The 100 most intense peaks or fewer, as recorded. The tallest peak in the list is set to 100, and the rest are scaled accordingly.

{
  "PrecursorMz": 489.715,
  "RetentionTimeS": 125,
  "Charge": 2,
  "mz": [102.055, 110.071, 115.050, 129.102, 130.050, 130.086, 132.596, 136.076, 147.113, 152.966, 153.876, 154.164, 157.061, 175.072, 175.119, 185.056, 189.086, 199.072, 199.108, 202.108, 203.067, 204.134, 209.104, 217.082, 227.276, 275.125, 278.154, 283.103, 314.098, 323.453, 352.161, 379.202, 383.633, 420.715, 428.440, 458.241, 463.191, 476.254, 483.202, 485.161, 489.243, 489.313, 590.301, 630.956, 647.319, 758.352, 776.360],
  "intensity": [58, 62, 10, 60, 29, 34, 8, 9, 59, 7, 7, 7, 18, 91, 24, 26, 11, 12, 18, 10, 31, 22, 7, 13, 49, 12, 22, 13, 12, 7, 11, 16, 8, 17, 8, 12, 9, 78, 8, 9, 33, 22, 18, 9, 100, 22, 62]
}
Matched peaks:
  147.113 y1
  278.154 y2
  379.202 y3
  476.254 y4
  590.301 y5
  647.319 y6
  776.360 y7
  203.067 b2
  129.102 y1-H2O
  130.086 y1-NH3
  458.241 y4-H2O
  758.352 y7-H2O
  185.056 b2-H2O
  314.098 b3-H2O
  485.161 b5-H2O
  175.072 a2
  189.086 internal-SE-CO
  199.072 internal-SE-H2O
  199.108 internal-PT
  217.082 internal-SE
  102.055 imm. E
Peptide call: DSEGNPTMK (0.99)
Mods: none | Formula: C38H63N11O17S | Calculated monoisotopic mass: 977.4124 Da | Explained intensity: 64% | Bond coverage: 7 of 8 | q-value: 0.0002 | Measured neutral mass: 977.415 Da | Order not fixed by the main ion series: D1-S2

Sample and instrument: Proteolytic enzyme: trypsin. Fragmentation technique: HCD.